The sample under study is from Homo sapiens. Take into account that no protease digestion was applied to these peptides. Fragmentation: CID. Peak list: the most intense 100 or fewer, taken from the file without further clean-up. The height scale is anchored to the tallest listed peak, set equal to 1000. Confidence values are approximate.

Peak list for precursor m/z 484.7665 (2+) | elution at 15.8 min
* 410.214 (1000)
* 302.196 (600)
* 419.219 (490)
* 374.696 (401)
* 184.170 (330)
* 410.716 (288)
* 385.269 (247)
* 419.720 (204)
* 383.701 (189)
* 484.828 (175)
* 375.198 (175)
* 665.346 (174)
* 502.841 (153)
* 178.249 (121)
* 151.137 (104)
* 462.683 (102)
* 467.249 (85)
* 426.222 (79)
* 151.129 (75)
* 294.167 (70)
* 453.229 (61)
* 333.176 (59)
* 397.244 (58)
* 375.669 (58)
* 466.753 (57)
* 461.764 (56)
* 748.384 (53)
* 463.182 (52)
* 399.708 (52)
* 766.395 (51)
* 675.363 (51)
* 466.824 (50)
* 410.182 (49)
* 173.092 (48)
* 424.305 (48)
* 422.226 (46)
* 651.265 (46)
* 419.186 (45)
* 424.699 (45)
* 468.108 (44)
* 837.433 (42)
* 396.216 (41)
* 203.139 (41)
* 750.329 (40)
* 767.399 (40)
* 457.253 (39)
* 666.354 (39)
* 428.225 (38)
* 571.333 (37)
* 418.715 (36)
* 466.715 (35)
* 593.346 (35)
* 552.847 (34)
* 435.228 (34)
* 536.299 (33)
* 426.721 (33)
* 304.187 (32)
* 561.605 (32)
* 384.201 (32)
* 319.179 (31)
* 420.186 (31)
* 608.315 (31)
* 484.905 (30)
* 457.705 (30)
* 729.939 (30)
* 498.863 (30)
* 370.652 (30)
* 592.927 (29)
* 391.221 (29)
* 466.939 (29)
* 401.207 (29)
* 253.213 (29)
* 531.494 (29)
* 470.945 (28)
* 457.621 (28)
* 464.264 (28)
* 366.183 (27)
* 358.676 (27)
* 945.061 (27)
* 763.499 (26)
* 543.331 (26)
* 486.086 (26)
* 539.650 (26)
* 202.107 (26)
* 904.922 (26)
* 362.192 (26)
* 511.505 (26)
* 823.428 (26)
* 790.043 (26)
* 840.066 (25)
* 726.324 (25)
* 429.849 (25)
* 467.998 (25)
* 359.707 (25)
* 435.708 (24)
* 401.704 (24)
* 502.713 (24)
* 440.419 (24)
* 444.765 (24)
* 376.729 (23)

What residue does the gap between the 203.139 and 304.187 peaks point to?
The match is threonine (T): gap 101.048, residue mass 101.048.

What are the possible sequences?
- RHQGSVTAL: 99%

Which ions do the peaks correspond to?
203.139 is y2+ | 294.167 is b2+ | 304.187 is y3+ | 333.176 is b6++ | 374.696 is b7-H2O++ | 375.198 is b7-H2O++ isotope | 383.701 is b7++ | 384.201 is b7++ isotope | 410.214 is b8-H2O++ | 410.716 is b8-H2O++ isotope | 419.219 is b8++ | 419.720 is b8++ isotope | 422.226 is b3+ | 665.346 is b6+ | 666.354 is b6+ isotope | 675.363 is y7+ | 748.384 is b7-H2O+ | 766.395 is b7+ | 767.399 is b7+ isotope | 837.433 is b8+

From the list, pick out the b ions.
b2, b3, b6, b7 and b8.

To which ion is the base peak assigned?
The ion at m/z 410.214 is b8-H2O++, corresponding to the first 8 residues (RHQGSVTA), charge 2+ after loss of water.